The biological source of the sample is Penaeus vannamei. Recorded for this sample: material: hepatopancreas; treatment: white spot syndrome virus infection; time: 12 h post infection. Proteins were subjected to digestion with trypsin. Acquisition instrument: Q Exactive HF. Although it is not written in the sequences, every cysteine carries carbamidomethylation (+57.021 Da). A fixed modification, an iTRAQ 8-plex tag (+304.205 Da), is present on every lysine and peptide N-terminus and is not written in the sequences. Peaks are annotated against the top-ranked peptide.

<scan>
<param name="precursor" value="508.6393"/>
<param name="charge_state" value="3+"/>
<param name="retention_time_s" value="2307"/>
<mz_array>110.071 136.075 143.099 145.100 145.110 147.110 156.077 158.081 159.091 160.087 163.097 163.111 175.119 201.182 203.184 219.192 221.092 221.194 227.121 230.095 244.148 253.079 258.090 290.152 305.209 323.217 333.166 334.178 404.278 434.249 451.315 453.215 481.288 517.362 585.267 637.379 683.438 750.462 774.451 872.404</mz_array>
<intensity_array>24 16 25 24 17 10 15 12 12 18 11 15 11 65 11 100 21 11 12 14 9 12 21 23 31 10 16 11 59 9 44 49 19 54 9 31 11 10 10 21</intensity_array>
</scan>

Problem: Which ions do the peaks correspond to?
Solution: y1 451.315; y3 637.379; y4 750.462; b1 404.278; b2 517.362; b4 774.451; whole tag 305.209

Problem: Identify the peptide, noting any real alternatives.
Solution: VIPCIGEK (firm)

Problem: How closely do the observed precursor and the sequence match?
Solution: Calc. m/z 508.6407, error -2.7 ppm.

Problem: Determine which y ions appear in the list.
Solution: y1, y3 and y4.

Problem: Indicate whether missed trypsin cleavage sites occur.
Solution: Zero.

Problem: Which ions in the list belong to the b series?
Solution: b1, b2 and b4.